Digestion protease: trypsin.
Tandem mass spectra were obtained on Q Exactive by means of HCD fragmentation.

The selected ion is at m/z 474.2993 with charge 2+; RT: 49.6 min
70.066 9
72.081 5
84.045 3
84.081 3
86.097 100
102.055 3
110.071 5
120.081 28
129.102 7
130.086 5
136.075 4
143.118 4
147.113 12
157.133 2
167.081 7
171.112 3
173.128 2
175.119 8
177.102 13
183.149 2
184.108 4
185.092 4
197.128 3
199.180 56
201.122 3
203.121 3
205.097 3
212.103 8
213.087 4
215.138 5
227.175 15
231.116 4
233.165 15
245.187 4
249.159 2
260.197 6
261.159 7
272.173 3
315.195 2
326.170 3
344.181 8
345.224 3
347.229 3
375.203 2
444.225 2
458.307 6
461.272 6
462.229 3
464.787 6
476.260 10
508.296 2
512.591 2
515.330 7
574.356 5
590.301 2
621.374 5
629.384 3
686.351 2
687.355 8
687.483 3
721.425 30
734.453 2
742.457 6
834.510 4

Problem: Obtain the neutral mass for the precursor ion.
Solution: The value is 946.584 Da, the product of (m/z − 1.00728) and 2.

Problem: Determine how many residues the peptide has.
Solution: Residues: 8.

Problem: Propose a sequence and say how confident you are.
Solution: {"IIFLNSLK": "99%"}

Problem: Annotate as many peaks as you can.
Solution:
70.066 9 unassigned
72.081 5 unassigned
84.045 3 unassigned
84.081 3 imm K-NH3
86.097 100 imm L/I
102.055 3 unassigned
110.071 5 unassigned
120.081 28 imm F
129.102 7 y1-H2O
130.086 5 y1-NH3
136.075 4 unassigned
143.118 4 unassigned
147.113 12 y1
157.133 2 unassigned
167.081 7 unassigned
171.112 3 unassigned
173.128 2 int(SL-CO)
175.119 8 unassigned
177.102 13 unassigned
183.149 2 unassigned
184.108 4 unassigned
185.092 4 unassigned
197.128 3 unassigned
199.180 56 a2
201.122 3 int(SL)
203.121 3 unassigned
205.097 3 unassigned
212.103 8 unassigned
213.087 4 unassigned
215.138 5 unassigned
227.175 15 b2
231.116 4 unassigned
233.165 15 int(IF-CO)
245.187 4 unassigned
249.159 2 unassigned
260.197 6 y2
261.159 7 int(IF)
272.173 3 unassigned
315.195 2 unassigned
326.170 3 unassigned
344.181 8 unassigned
345.224 3 unassigned
347.229 3 y3
375.203 2 int(FLN)
444.225 2 unassigned
458.307 6 unassigned
461.272 6 y4
462.229 3 unassigned
464.787 6 unassigned
476.260 10 unassigned
508.296 2 unassigned
512.591 2 unassigned
515.330 7 unassigned
574.356 5 y5
590.301 2 unassigned
621.374 5 unassigned
629.384 3 unassigned
686.351 2 unassigned
687.355 8 unassigned
687.483 3 unassigned
721.425 30 y6
734.453 2 unassigned
742.457 6 unassigned
834.510 4 y7
Probably co-isolated: DPLYIGLR/2 at m/z 473.77, with y1 175.119, b2 213.087, b3 326.170, y3 345.224, y4 458.307, y5 621.374, y6 734.453